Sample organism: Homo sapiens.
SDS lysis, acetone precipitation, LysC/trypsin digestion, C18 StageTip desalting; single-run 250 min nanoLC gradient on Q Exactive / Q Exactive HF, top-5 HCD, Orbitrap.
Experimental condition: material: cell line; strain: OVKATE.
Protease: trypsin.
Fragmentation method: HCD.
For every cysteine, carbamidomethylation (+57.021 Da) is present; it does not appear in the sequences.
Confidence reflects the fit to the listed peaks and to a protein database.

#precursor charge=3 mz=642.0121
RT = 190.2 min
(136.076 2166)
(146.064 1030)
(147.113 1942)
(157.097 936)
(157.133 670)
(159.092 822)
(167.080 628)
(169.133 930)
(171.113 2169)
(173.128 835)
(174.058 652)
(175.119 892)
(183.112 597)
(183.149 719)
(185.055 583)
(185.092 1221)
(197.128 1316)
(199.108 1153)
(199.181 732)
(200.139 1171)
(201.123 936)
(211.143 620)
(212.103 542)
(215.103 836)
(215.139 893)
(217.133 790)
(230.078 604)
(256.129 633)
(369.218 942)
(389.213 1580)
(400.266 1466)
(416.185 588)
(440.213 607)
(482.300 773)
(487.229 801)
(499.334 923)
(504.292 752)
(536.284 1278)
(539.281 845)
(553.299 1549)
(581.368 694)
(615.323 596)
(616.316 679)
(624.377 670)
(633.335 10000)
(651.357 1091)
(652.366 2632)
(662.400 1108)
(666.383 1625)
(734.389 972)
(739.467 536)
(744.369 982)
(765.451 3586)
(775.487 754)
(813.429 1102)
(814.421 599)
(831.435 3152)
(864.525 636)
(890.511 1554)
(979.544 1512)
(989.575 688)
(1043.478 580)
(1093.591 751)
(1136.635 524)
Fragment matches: 147.113 (y1 +K), 389.213 (y4 +GNA), 536.284 (y5 +F), 633.335 (y6 +P), 734.389 (y7 +T), 831.435 (y8 +P), 197.128 (b2 +VP), 539.281 (b6), 652.366 (b7 +L), 765.451 (b8 +L), 864.525 (b9 +V), 979.544 (b10 +D), 1093.591 (b11 +N), 200.139 (y2-H2O), 201.123 (y2-NH3), 616.316 (y6-NH3), 813.429 (y8-H2O), 1043.478 (y10-NH3), 169.133 (a2), 157.097 (internal PS-CO), 167.080 (internal PS-H2O), 171.113 (internal PT-CO), 185.092 (internal PS), 199.108 (internal PT), 212.103 (internal NP), 215.103 (internal VD), 230.078 (internal DN), 256.129 (internal PSA), 440.213 (internal PSPSA), 482.300 (internal PSALL), 487.229 (internal PFGNA), 553.299 (internal PSPSAL), 581.368 (internal PSALLV)
Possible peptides:
1. VPSPSALLVDNPTPFGNAK, 99%
Elemental formula: C87H138N22O27 | Calculated monoisotopic mass: 1923.0102 Da | Precursor error: +2.2 ppm | Share of listed intensity explained: 64% | Backbone bonds with an ion: 12 of 18 | Neutral mass: 1923.014 Da | Order not shown by the fragments: V1-P2, S3-A6, G16-A18